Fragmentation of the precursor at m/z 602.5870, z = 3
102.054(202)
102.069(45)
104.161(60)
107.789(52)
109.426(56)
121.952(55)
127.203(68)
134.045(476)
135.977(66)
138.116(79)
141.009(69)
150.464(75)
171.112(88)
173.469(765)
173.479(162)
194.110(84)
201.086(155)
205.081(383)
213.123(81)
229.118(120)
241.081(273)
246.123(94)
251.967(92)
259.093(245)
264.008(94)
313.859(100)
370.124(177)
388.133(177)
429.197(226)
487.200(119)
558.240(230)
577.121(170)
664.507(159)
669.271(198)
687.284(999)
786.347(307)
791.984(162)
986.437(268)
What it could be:
1. VAEEEEVAEVEEEEAD - 99%
Modified residues: none | Chemical formula: C73H112N16O37 | Mass error: +1.0 ppm | Intensity explained: 64% | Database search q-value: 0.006 | Taxon: Homo sapiens | Measured neutral mass: 1804.739 Da | Residues the ladder does not order: V1-A2, A8-E9, V10-E14
Labelled peaks: 687.284 is b6, 134.045 is y1, 205.081 is y2, 786.347 is b7, 241.081 is int. EE-H2O, 986.437 is b9, 259.093 is int. EE, 558.240 is b5, 429.197 is b4, 102.054 is imm. E, 669.271 is b6-H2O, 370.124 is int. EEE-H2O, 388.133 is int. EEE, 201.086 is int. AE, 229.118 is int. EV, 487.200 is int. EEEV, 171.112 is b2

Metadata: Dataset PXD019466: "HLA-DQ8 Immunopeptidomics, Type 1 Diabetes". The biological material was derived from Homo sapiens. Sample conditions: material: B lymphoblastoid cells (EBV-transformed), HLA-DQ8 immunopurified peptides; extract: anti-HLA-DQ immunoaffinity, acid elution. Note that the peptides were measured with no protease digestion. The instrument in this experiment was Orbitrap Fusion.